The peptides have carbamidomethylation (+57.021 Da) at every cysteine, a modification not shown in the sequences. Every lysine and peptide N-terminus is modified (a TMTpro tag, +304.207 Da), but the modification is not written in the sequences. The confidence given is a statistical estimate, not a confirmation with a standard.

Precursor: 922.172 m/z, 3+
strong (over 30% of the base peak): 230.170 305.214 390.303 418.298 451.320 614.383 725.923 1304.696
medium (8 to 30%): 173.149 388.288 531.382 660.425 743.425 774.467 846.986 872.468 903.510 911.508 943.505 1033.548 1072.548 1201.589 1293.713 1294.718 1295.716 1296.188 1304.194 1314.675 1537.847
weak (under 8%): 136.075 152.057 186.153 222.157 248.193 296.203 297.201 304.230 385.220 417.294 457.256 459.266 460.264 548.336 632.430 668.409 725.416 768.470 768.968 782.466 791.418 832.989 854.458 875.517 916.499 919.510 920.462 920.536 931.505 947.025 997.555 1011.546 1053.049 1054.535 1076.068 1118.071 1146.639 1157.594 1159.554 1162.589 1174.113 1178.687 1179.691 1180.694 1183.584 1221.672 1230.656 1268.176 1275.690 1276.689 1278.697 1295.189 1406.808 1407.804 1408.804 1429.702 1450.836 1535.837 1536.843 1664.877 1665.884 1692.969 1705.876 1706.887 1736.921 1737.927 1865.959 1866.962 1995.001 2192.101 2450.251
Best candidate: ILENEKDLEEAEEYK (near certain, 99%)
Modifications: only the fixed ones | Molecular formula: C104[13C]21H201N21[15N]6O41 | Theoretical neutral mass: 2763.5000 Da | Matched intensity: 60% | Protein: Tubulin-specific chaperone A (TBCA, O75347) | Protein positions: 81-95
Peak labels: 418.298 b1, 451.320 y1, 305.214 cleaved tag, 614.383 y2, 390.303 a1, 725.923 b7++, 660.425 b3, 743.425 y3, 531.382 b2, 943.505 y5, 872.468 y4, 1072.548 y6, 903.510 b5, 1314.675 y8, 911.508 b10++, 774.467 b4, 1201.589 y7, 846.986 b9++, 1011.546 b12++, 1429.702 y9, 782.466 b8++, 1076.068 b13++, 725.416 y3-H2O, 947.025 b11++, 1450.836 b7, 668.409 b6++, 1174.113 y14++, 875.517 a5, 1054.535 y6-H2O, 854.458 y4-H2O, 632.430 a3, 136.075 Imm-Y, 791.418 NEKD internal, 1053.049 y12++, 1183.584 y7-H2O, 548.336 KD internal, 916.499 precursor-NH3+++, 1692.969 b9, 1157.594 b14++, 931.505 y10++

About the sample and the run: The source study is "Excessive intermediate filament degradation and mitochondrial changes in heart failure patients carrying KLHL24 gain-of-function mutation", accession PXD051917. Source species: Homo sapiens. Proteolysis was carried out with trypsin. Acquisition details: instrument Orbitrap Exploris 480, fragmentation HCD.